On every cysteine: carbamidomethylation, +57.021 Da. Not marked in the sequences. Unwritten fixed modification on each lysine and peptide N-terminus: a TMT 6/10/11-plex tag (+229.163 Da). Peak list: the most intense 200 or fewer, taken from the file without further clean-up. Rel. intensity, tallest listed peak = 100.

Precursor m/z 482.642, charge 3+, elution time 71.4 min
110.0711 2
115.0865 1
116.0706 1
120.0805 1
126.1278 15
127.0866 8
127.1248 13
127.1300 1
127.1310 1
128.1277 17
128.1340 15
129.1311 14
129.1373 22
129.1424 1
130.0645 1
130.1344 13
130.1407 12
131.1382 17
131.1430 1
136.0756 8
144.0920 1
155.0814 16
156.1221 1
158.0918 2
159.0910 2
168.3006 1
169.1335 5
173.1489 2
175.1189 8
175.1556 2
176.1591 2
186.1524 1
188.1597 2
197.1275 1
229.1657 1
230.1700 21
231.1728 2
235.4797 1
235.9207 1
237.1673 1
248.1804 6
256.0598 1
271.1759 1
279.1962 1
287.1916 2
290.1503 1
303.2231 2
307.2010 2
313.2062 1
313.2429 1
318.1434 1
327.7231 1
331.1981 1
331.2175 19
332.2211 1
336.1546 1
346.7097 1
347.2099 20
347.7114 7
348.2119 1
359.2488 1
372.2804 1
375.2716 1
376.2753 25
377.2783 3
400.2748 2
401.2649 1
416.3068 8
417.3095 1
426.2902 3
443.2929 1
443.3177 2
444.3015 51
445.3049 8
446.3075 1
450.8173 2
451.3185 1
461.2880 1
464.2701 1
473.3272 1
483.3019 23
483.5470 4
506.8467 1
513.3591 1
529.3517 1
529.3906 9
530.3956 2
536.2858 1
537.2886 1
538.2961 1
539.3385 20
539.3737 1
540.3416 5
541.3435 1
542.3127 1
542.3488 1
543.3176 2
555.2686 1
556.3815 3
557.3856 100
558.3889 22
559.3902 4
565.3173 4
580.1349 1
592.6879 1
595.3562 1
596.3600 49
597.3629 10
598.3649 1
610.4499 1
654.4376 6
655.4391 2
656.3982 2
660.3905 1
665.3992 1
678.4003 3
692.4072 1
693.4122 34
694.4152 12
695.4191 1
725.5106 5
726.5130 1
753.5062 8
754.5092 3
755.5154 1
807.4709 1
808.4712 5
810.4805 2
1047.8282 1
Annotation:
  376.2753 y1
  539.3385 y2
  596.3600 y3
  693.4122 y4
  347.2099 y4^2+
  331.2175 b1
  444.3015 b2
  557.3856 b3
  654.4376 b4
  753.5062 b5
  359.2488 y1-17
  426.2902 b2-18
  539.3737 b3-18
  303.2231 a1
  416.3068 a2
  529.3906 a3
  725.5106 a5
  127.0866 internal PG-28
  155.0814 internal PG
  169.1335 internal PV-28
  197.1275 internal PV
  318.1434 internal PGY
  136.0756 imm(Y)
  230.1700 cleaved tag
  126.1278 tag reporter
  127.1248 tag reporter
  127.1300 tag reporter
  127.1310 tag reporter
  128.1277 tag reporter
  128.1340 tag reporter
  129.1311 tag reporter
  129.1373 tag reporter
  129.1424 tag reporter
  130.1344 tag reporter
  130.1407 tag reporter
  131.1382 tag reporter
  131.1430 tag reporter
  231.1728 cleaved tag iso1
  332.2211 b1 iso1
  347.7114 y4^2+ iso1
  348.2119 y4^2+ iso2
  377.2783 y1 iso1
  417.3095 a2 iso1
  445.3049 b2 iso1
  446.3075 b2 iso2
  530.3956 a3 iso1
  540.3416 y2 iso1
  541.3435 y2 iso2
  558.3889 b3 iso1
  559.3902 b3 iso2
  597.3629 y3 iso1
  598.3649 y3 iso2
  655.4391 b4 iso1
  694.4152 y4 iso1
  695.4191 y4 iso2
  726.5130 a5 iso1
  754.5092 b5 iso1
  755.5154 b5 iso2
Suggested sequence: TLLPVPGYK 99%
Theoretical neutral mass: 1444.9059 Da
Cleavages seen: 8 of 8
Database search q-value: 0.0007
Source protein: Valine--tRNA ligase (Vars1, Q9Z1Q9)
Position in protein: 498-506
Protein's organism: Mus musculus
Measured neutral mass: 1444.904 Da

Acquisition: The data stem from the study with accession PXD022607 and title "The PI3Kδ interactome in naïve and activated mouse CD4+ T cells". Organism: Mus musculus. Enzyme: trypsin. Fragment spectra were generated by HCD and measured on Q Exactive Plus.